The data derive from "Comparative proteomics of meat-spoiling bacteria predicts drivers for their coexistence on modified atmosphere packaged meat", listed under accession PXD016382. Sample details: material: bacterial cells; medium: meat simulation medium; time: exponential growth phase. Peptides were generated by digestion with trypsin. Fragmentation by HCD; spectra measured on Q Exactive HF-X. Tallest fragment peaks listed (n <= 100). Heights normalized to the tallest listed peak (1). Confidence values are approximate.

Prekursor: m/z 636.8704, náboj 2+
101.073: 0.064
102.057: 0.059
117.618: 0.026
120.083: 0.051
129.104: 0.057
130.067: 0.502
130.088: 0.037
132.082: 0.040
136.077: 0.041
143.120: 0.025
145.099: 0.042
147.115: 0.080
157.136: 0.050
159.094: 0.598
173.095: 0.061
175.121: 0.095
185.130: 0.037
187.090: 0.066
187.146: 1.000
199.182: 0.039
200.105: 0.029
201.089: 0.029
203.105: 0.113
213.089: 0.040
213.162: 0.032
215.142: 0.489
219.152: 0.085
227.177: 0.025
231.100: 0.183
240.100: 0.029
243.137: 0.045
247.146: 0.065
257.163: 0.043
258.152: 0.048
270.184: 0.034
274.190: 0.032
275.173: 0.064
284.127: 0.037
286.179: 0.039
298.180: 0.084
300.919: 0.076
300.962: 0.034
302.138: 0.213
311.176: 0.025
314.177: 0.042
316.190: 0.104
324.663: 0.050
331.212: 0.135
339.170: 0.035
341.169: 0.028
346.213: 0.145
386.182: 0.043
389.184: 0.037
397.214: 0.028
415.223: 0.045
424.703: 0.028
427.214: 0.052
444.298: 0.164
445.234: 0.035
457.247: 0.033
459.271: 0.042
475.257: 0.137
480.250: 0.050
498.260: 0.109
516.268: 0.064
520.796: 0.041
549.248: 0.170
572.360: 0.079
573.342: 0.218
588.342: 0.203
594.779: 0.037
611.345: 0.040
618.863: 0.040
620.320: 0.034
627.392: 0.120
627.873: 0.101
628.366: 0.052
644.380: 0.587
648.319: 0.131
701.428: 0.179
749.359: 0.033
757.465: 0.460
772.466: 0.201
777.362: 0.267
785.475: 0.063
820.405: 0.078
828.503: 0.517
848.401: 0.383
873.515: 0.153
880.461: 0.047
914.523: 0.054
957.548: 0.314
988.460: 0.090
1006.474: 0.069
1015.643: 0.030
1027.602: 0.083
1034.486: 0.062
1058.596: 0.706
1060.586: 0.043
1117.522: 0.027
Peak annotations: y1+ +R 175.121, y2+ +V 274.190, y3+ +G 331.212, y4+ +L 444.298, y5+ +E 573.342, y6+ +A 644.380, y7+ +L 757.465, y8+ +A 828.503, y9+ +E 957.548, y10+ +T 1058.596, b2+ +TL 215.142, b3+ +T 316.190, b4+ +E 445.234, b5+ +A 516.268, y2-NH3+ 257.163, y6-NH3++ 314.177, y10-H2O++ 520.796, b3-H2O+ 298.180, b5-H2O+ 498.260, b6-H2O+ 611.345, a2+ 187.146, internal AL-CO 157.136, internal EA-CO 173.095, internal AL 185.130, internal EA 201.089, internal TE-CO 203.105, internal TE-H2O 213.089, internal TE 231.100, internal EL 243.137, internal LGV 270.184, internal TEA-H2O 284.127, internal TEA 302.138, internal LTEA 415.223, immonium E 102.057
Candidate: TLTEALAELGVR (99%)
Error: +13.9 ppm
Matched intensity: 52%
Residues whose order the peaks leave open: T1-L2
Probable second peptide in the scan: RDNYVEAWTALIEAQK, 3+, precursor 636.33. Ions: y1+ 147.115, y2+ 275.173, y3+ 346.213, b3+ 386.182, y4+ 475.257, b4+ 549.248, y5+ 588.342, b5+ 648.319, y6+ 701.428, y7+ 772.466, b6+ 777.362, b7+ 848.401, y8+ 873.515, b8+ 1034.486